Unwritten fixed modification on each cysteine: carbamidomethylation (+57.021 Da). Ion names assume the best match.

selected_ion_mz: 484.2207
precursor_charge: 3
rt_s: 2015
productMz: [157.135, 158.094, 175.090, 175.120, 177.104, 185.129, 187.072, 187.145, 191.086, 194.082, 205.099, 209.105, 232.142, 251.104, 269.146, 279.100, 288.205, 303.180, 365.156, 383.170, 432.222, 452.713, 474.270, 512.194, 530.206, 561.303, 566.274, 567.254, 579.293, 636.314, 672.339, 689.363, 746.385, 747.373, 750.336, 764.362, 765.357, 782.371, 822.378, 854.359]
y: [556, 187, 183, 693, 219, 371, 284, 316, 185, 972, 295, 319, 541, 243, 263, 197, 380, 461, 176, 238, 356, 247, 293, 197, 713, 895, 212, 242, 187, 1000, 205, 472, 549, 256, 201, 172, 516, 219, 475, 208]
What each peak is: 158.09 y1-NH3, 175.12 y1, 177.10 internal GF-CO, 187.07 internal GE, 205.10 internal GF, 209.11 b2, 303.18 y2, 365.16 b4-H2O, 383.17 b4, 432.22 y3, 452.71 y8-NH3++, 512.19 b5-H2O, 530.21 b5, 579.29 y4, 636.31 y5, 765.36 y6, 822.38 y7, 854.36 b9-H2O
Candidates, best first:
* AHSSM(ox)VGEGFEQR (confident, 99%)
Modified residues: oxidation on M5 | Error: +6.6 ppm | Matched intensity: 46% | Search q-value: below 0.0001 | Neutral mass: 1449.640 Da | Order not shown by the fragments: A1-H2

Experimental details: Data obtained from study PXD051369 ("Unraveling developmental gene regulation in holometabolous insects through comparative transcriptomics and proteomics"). The sample is from Bombyx mori. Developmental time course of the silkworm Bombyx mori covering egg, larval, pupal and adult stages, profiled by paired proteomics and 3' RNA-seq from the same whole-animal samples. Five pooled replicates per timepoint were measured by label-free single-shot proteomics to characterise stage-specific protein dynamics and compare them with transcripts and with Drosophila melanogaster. Experimental condition: material: whole animal; time: egg, freshly laid (white); stage: egg. Protease for the digest: trypsin. These are HCD spectra acquired on Orbitrap Exploris 480.